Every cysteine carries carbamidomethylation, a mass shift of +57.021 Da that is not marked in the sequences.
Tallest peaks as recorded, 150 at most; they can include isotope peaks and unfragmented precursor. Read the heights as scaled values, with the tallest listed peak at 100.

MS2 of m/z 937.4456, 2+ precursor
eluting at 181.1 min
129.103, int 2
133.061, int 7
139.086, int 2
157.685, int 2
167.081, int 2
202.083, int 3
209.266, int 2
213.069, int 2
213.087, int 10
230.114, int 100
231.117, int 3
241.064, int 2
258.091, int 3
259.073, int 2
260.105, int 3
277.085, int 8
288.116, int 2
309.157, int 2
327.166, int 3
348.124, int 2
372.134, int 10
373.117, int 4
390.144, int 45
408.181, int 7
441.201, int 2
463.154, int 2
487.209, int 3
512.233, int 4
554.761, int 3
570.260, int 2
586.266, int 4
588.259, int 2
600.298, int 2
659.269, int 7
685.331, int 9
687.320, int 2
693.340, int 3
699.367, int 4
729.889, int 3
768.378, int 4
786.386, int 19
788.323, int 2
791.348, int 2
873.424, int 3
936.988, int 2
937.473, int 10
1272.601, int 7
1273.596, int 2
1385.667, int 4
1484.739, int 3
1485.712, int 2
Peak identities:
y1: 133.061
y2-NH3: 213.087
y2: 230.114
y2+i: 231.117
int(CP): 258.091
int(CV): 260.105
int(PTQ-H2O): 309.157
int(PTQ): 327.166
y3-H2O: 372.134
y3-NH3: 373.117
y3: 390.144
b5: 586.266
int(PSSSQI): 600.298
b6: 685.331
b7-H2O: 768.378
b7: 786.386
b12: 1272.601
b12+i: 1273.596
b13: 1385.667
b14: 1484.739
Rank 1: VPTQCVTPSSSQIVCPN (very high)
Elemental formula: C77H128N22O28S2; Monoisotopic mass: 1872.8710 Da; Precursor mass error: +3.0 ppm; Intensity explained: 72%; Bonds covered: 8 of 16; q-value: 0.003; Protein match: MAM domain-containing protein (TRIADDRAFT_64188, B3S5U0); Peptide ends: one end was not made by the enzyme; Stretches of unproven order: V1-C5, P8-Q12

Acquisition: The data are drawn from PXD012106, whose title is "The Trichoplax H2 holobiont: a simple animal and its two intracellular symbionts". Sample: Trichoplax sp. H2. Sample conditions: material: whole animals. The sample was digested using trypsin. Measured on Q Exactive (HCD).